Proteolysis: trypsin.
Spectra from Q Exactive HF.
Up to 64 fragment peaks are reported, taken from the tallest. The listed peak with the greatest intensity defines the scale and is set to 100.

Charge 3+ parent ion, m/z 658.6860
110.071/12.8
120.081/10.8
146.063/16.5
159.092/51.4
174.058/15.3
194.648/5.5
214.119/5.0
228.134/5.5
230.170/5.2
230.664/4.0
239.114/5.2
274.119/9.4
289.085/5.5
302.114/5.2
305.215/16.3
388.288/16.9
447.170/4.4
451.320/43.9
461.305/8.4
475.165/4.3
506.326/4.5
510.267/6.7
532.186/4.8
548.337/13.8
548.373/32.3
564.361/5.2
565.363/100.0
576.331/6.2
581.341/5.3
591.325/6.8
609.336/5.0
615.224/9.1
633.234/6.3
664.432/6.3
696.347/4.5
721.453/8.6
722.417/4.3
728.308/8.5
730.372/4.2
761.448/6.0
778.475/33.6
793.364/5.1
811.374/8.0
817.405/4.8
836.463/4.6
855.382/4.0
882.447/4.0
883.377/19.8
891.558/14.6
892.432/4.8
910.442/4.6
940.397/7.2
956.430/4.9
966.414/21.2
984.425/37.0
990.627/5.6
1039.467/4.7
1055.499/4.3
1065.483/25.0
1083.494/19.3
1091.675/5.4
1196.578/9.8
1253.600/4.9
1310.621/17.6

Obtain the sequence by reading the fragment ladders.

Precursor neutral mass is 1973.036 Da (m/z 658.6860, charge state 3+).

The y series goes from the C-terminus, and its starting value is water plus a proton (19.018):
y1 451.320: +432.302 = K(+304.21)
y2 565.363: +114.043 = N
y3 664.432: +99.069 = V
y4 721.453: +57.021 = G
y5 778.475: +57.022 = G
y6 891.558: +113.083 = L/I
y7 990.627: +99.069 = V
y8 1091.675: +101.048 = T
From the last y ion to the intact peptide (MH+): 882.37 = an open gap

Stepping through the b ions from the N-terminus, beginning from a proton (1.007):
b1 174.058: +173.051 = M with the terminal +42.01
b2 289.085: +115.027 = D
b3 475.165: +186.080 = W
b4 532.186: +57.021 = G
b5 633.234: +101.048 = T
b7 883.377: +250.143 = maybe H + L/I; order not shown
b8 984.425: +101.048 = T
b9 1083.494: +99.069 = V
b10 1196.578: +113.084 = L/I
b11 1253.600: +57.022 = G
b12 1310.621: +57.021 = G
From: last b ion; to: whole peptide (MH+ - H2O); difference: 645.41 = an open gap

Together the steps give [Acetyl]-MDWGT{250.143}TVLGGVNK[TMTpro], with each open stretch written as its mass. Leu and Ile weigh the same, so both are written L.

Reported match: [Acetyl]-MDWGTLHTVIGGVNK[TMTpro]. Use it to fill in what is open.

LH weighs 250.143, for the gap of 250.143.
Its calculated mass is 1973.037 Da, and the precursor gives 1973.036.

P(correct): 99%
Fragment assignments: 451.320 (y1+ +K[TMTpro]) | 565.363 (y2+ +N) | 664.432 (y3+ +V) | 721.453 (y4+ +G) | 778.475 (y5+ +G) | 891.558 (y6+ +I) | 990.627 (y7+ +V) | 1091.675 (y8+ +T) | 174.058 (b1+ +[Acetyl]-M) | 289.085 (b2+ +D) | 475.165 (b3+ +W) | 532.186 (b4+ +G) | 633.234 (b5+ +T) | 883.377 (b7+ +LH) | 984.425 (b8+ +T) | 1083.494 (b9+ +V) | 1196.578 (b10+ +I) | 1253.600 (b11+ +G) | 1310.621 (b12+ +G) | 548.337 (y2-NH3+) | 761.448 (y5-NH3+) | 615.224 (b5-H2O+) | 728.308 (b6-H2O+) | 966.414 (b8-H2O+) | 1065.483 (b9-H2O+) | 696.347 (b13-H2O++) | 146.063 (a1+) | 447.170 (a3+) | 855.382 (a7+) | 956.430 (a8+) | 1055.499 (a9+) | 214.119 (internal VN) | 228.134 (internal IGG) | 239.114 (internal HT) | 274.119 (internal DW-CO) | 302.114 (internal DW) | 110.071 (imm H) | 159.092 (imm W) | 305.215 (tag ion)